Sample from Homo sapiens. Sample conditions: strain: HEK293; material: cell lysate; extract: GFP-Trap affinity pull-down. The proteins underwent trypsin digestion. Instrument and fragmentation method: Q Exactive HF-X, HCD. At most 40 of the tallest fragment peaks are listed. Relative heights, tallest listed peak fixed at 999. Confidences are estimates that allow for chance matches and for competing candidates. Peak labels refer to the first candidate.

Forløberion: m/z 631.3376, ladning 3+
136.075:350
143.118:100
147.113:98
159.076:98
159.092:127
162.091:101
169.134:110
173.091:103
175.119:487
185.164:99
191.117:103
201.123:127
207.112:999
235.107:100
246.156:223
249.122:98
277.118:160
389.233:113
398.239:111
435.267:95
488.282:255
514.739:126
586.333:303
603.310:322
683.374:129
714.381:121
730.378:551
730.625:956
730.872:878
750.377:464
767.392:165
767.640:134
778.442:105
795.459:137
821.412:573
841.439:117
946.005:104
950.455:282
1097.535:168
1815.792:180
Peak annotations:
175.119  y1 +R
246.156  y2 +A
488.282  y4 +LE
603.310  y5 +D
750.377  y6 +F
821.412  y7 +A
950.455  y8 +E
1097.535  y9 +F
398.239  b8^2+
778.442  b8-NH3
389.233  b8-H2O^2+
Candidates, best first:
1) QGKLPVTAFEAFDLEAR [firm, 99%]
Modified residues: none
Molecular formula: C86H134N22O26
Monoisotopic mass: 1890.9840 Da
Precursor mass error: +3.7 ppm
Explained intensity: 31%
Bond coverage: 8 of 16
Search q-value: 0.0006
Protein match: Kelch domain-containing protein 8B (KLHDC8B, Q8IXV7)
Residues: 184-200
Protein's organism: Homo sapiens
Neutral mass: 1890.991 Da